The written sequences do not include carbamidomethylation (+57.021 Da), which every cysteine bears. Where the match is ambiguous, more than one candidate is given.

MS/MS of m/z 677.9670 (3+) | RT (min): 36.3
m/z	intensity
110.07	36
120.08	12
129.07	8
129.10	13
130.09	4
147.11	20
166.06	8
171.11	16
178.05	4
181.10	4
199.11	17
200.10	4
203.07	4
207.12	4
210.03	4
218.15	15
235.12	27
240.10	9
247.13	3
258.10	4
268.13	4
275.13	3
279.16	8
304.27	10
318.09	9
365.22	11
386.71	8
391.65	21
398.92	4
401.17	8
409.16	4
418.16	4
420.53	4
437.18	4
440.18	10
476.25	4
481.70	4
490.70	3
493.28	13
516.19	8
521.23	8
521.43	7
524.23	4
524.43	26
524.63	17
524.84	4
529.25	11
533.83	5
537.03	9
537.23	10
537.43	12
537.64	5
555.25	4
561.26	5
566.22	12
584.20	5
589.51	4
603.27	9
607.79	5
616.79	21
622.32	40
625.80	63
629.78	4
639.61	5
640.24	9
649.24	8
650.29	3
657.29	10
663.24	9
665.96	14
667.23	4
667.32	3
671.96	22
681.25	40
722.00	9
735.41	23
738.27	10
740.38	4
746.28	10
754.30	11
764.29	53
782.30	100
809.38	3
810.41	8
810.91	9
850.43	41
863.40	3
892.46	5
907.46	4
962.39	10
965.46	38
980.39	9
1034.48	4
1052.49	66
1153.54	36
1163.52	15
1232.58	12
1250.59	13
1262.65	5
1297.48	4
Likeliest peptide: PHSDEDTPTSDDLEQFAK (99%)
Modifications: none | Share of listed intensity explained: 71% | Neutral mass: 2030.879 Da | Residues the ladder does not order: P1-H2, S3-D4
Ions assigned: 782.30 is b7 | 1052.49 is y9 | 625.80 is y11^2 | 764.29 is b7-18 | 850.43 is y7 | 622.32 is y5 | 681.25 is b6 | 965.46 is y8 | 1153.54 is y10 | 110.07 is imm(H) | 235.12 is b2 | 735.41 is y6 | 671.96 is precursor-18^3 | 616.79 is y11-18^2 | 391.65 is b7^2 | 147.11 is y1 | 199.11 is internal TP | 171.11 is internal TP-28 | 218.15 is y2 | 493.28 is y4 | 1250.59 is y11 | 129.10 is y1-18 | 566.22 is b5 | 1232.58 is y11-18 | 120.08 is imm(F) | 754.30 is a7 | 365.22 is y3 | 440.18 is b8^2 | 962.39 is b9-18 | 980.39 is b9 | 663.24 is b6-18 | 318.09 is internal SDD | 640.24 is b12-18^2 | 649.24 is b12^2 | 401.17 is internal PTSD | 516.19 is internal PTSDD | 437.18 is b4 | 476.25 is y4-17 | 1034.48 is y9-18 | 181.10 is internal TP-18 | 203.07 is internal SD | 207.12 is a2 | 481.70 is b9-18^2 | 130.09 is y1-17 | 1297.48 is b12 | 490.70 is b9^2 | 667.32 is y12-18^2

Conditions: The sample comes from Homo sapiens. Experimental condition: strain: U2OS; material: cells; method: Q Exactive HF; fraction: F2. Method used for fragmentation: HCD.